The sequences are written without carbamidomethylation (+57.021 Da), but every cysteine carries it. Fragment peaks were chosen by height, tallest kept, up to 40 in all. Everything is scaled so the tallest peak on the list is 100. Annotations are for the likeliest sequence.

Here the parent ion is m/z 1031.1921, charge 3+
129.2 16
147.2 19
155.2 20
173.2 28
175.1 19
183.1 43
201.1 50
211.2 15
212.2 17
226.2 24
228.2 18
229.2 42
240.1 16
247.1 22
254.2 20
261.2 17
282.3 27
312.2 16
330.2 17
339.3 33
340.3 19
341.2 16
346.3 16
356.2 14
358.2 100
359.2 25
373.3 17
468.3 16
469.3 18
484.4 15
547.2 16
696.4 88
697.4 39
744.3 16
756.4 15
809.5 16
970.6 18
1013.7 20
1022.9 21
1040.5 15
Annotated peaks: y3 (358.2); y6 (696.4); b2 (201.1); b2-H2O (183.1); y6 isotope (697.4); a2 (173.2); b3-H2O (282.3); y3 isotope (359.2); y1 (147.2); y4-NH3 (469.3); a4 (373.3); y2 (261.2); y4-H2O (468.3); y1-H2O (129.2); y10 (1040.5)
Assignment: VTVTGM[Oxidation]GM[Oxidation]VMRPITEPGVYSSGIPLQPNK
Confidence in the match: 35%
Also possible: VTVTGMGM[Oxidation]VM[Oxidation]RPITEPGVYSSGIPLQPNK (prob. 30%); VTVTGM[Oxidation]GMVM[Oxidation]RPITEPGVYSSGIPLQPNK (prob. 25%)

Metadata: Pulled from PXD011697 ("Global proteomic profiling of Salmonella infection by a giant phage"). This sample is of Salmonella phage SPN3US origin. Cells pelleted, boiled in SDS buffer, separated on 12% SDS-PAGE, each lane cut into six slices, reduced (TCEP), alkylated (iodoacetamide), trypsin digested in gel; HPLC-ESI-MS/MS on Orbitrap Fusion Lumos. Sample details: material: cells; medium: M9CA medium with glucose. Digestion: trypsin. Which instrument? Orbitrap Fusion Lumos. Low-resolution MS/MS; allow 0.5 m/z on fragment masses.